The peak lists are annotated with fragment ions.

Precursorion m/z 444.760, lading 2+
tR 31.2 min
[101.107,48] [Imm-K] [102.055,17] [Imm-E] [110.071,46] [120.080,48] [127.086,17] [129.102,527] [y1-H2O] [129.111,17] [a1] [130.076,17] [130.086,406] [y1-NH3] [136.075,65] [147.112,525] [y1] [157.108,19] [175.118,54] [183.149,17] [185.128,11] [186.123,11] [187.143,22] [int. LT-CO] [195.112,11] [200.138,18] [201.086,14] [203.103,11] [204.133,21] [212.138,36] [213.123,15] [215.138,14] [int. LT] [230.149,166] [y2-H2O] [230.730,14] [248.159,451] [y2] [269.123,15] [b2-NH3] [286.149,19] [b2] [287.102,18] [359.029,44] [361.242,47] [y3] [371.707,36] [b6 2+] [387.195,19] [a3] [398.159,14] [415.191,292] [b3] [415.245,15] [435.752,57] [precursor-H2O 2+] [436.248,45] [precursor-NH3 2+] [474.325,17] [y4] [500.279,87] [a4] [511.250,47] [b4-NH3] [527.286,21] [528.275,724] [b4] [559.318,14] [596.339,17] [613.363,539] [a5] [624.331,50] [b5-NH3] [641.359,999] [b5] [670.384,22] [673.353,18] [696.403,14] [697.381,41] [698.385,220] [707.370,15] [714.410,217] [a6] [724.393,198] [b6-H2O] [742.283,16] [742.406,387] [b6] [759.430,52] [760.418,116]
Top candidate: REELLTK
Confidence: 0.99
PTMs: none | Bond coverage: 5 of 6 | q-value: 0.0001 | Taxon: Vibrio cholerae | Measured neutral mass: 887.505 Da | Order not fixed by the main ion series: R1-E2

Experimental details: Taxonomy: Vibrio cholerae O1 biovar El Tor str. N16961. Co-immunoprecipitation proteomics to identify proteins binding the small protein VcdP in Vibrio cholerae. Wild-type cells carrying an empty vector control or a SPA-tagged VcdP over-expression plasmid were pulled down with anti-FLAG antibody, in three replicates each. The sample: material: cell lysate immunoprecipitate; genotype: wild type with SPA-tagged vcdP over-expression plasmid; treatment: anti-FLAG pull-down; medium: LB; time: mid-log phase. Proteins were digested with trypsin. Spectra were acquired by HCD fragmentation; the instrument was Q Exactive Plus.